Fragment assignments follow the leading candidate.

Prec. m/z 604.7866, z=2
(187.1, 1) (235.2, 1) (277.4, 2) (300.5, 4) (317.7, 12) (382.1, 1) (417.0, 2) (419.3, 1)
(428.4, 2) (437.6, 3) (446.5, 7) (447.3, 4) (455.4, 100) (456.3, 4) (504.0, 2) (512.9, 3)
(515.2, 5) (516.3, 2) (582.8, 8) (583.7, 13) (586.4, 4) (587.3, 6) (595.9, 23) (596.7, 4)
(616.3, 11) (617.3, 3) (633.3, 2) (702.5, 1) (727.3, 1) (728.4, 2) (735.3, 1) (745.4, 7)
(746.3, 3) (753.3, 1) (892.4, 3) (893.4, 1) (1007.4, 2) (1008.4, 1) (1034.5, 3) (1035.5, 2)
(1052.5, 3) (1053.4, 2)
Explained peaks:
- y5, 633.3
- y7++ +FE, 455.4
- y8++ +D, 512.9
- b9, 1034.5
- y3-NH3, 428.4
- y4-NH3, 515.2
- y5-NH3, 616.3
- y6-NH3, 745.4
- y7-NH3, 892.4
- parent-H2O++, 595.9
- y4-NH3 isotope, 516.3
- y5-NH3 isotope, 617.3
- y7-NH3 isotope, 893.4
- b9 isotope, 1035.5
Likeliest peptide: [Acetyl]-AADFETSNRR
Confidence in the match: 99%
PTMs: acetylation on the N-terminus
Theoretical neutral mass: 1207.5582 Da
Mass error: +0.4 ppm
Intensity explained: 64%
Backbone bonds with an ion: 4 of 9
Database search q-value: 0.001
Protein match: Sll0855 protein (sll0855, P73745)
Measured neutral mass: 1207.559 Da
Residues whose order the peaks leave open: A1-A2, F4-E5, T6-R9

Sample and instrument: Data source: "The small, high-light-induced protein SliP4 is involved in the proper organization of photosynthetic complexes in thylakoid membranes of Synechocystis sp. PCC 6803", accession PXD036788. The sample under study is from Synechocystis sp. PCC 6803. Proteins were digested with trypsin. What were the spectra measured on? LTQ Orbitrap Velos. Fragments were measured at unit resolution, so match them within 0.5 m/z.